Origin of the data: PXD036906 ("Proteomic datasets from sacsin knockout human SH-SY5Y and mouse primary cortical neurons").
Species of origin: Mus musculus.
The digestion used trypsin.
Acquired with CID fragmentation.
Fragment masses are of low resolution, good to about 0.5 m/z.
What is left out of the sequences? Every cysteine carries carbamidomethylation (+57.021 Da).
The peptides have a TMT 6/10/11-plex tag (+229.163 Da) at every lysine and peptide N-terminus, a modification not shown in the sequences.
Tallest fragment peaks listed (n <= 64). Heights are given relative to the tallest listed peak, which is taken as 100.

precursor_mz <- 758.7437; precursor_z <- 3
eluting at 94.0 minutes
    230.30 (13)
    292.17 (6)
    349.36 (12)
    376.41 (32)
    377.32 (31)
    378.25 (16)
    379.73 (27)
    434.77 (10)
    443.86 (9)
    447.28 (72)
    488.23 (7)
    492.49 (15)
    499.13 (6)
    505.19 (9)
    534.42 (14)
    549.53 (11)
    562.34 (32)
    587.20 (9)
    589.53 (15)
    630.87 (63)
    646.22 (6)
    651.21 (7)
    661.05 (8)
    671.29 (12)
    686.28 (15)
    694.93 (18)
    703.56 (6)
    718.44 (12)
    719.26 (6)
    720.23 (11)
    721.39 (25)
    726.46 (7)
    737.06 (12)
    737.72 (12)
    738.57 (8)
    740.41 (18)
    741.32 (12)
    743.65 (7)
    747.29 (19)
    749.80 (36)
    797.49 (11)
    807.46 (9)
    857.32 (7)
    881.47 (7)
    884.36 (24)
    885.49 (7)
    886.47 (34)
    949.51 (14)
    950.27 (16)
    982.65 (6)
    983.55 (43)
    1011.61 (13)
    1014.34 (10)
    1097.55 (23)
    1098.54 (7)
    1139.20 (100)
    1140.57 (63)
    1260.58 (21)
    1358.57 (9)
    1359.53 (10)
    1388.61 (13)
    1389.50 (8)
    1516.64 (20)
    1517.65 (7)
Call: SLGYAYVNYQQPVDAK
Match probability: 99%
Molecular formula: C99[13C]8H162N22[15N]2O30
Calculated monoisotopic mass: 2273.2098 Da
Precursor mass error: -0.2 ppm
Bond coverage: 11 of 15
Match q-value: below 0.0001
Species: Mus musculus
Order not fixed by the main ion series: S1-A5
Peak labels:
ion	m/z
y1	376.41
y5++	379.73
y6++	443.86
y2	447.28
b7++	492.49
b8++	549.53
y3	562.34
y8++	589.53
b9++	630.87
y9++	646.22
b10++	694.93
b5	721.39
y5-H2O	740.41
b11-H2O++	749.80
b12++	807.46
b13++	857.32
b6	884.36
y6	886.47
b15++	950.27
b7	983.55
b8	1097.55
b8 isotope	1098.54
b9	1260.58
b10	1388.61
b10 isotope	1389.50
b11	1516.64
b11 isotope	1517.65